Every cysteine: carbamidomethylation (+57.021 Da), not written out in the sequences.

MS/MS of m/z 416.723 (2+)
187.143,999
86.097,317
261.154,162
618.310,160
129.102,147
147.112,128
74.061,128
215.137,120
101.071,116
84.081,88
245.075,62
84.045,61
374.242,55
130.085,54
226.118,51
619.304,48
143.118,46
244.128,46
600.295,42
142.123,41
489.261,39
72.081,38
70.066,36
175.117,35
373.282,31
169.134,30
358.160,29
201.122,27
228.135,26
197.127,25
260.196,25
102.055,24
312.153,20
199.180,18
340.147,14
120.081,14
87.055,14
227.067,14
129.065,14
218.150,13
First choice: TIEDINK
Probability correct: 95%
Next best: none found
PTMs: none; Elemental formula: C35H61N9O14; Monoisotopic mass: 831.4338 Da; Explained intensity: 82%; Bonds covered: 5 of 6; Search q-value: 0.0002; Source protein: Dihydroorotase (URA4, P20051); Stretches of unproven order: T1-I2
Fragment assignments:
m/z 187.14: a2
m/z 86.10: immonium L/I
m/z 261.15: y2
m/z 618.31: y5
m/z 129.10: y1-H2O
m/z 147.11: y1
m/z 74.06: a1
m/z 215.14: b2
m/z 84.08: immonium K-NH3
m/z 245.08: int. ED
m/z 84.05: immonium E-H2O
m/z 374.24: y3
m/z 130.09: y1-NH3
m/z 244.13: y2-NH3
m/z 600.30: y5-H2O
m/z 489.26: y4
m/z 358.16: int. IED
m/z 228.14: int. IN
m/z 197.13: b2-H2O
m/z 102.06: immonium E
m/z 340.15: int. IED-H2O
m/z 87.06: immonium N
m/z 227.07: int. ED-H2O

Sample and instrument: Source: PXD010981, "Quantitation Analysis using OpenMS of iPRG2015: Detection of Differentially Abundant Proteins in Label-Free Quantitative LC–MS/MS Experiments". Taxonomy: Saccharomyces cerevisiae. Conditions of this sample: strain: S288c (ATCC 204508); material: tryptic digest of whole cells with spiked-in protein digests; spike-in mixture: sample 1. The protein sample was treated with trypsin for digestion. Acquisition details: instrument Q Exactive, fragmentation HCD.